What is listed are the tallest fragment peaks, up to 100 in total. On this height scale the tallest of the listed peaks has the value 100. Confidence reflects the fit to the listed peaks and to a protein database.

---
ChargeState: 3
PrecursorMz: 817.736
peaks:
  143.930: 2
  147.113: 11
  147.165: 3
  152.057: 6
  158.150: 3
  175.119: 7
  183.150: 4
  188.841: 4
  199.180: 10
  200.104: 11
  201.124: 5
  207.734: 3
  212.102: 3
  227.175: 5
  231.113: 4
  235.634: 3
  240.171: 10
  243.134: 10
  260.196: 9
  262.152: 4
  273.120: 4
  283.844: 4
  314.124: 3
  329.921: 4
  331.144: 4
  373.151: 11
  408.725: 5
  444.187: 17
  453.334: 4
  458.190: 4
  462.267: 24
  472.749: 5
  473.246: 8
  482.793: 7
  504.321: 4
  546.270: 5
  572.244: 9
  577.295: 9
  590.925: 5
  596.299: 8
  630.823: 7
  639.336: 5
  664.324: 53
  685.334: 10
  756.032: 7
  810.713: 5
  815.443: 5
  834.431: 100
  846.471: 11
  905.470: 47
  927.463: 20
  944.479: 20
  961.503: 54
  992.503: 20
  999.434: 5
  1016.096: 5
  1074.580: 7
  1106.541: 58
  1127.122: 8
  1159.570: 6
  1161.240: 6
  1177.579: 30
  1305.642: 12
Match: QFNAQILEMAQANSAGISDTVSR (99%)
Mods: none | Elemental formula: C102H167N31O37S | Intensity explained: 67% | Cleavages seen: 13 of 22 | Protein match: Golgin subfamily A member 4 (Golga4, Q91VW5) | Protein positions: 1013-1035 | Species: Mus musculus
Identified fragments:
m/z 834.431: y8
m/z 1106.541: y11
m/z 664.324: y6
m/z 905.470: y9
m/z 1177.579: y12
m/z 462.267: y4
m/z 927.463: b8-NH3
m/z 944.479: b8
m/z 992.503: y10
m/z 444.187: b4-NH3
m/z 1305.642: y13
m/z 200.104: internal AQ
m/z 373.151: b3-NH3
m/z 685.334: b6-NH3
m/z 243.134: internal LE
m/z 199.180: internal IL-CO
m/z 577.295: y5
m/z 572.244: b5-NH3
m/z 175.119: y1
m/z 1159.570: y12-H2O
m/z 815.443: b7
m/z 201.124: internal IS
m/z 227.175: internal IL
m/z 331.144: internal MAQ
m/z 262.152: y2
m/z 273.120: internal ANS

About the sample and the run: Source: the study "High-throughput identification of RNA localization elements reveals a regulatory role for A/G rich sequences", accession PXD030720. Organism: Mus musculus. Conditions of this sample: material: RNA pull-down eluate from differentiated neuronal cell lysate; extract: desthiobiotinylated RNA affinity purification. Protease used: trypsin. The mass spectrometer was Q Exactive HF. Processing: isotope clusters collapsed and converted to charge 1; other peaks left as measured.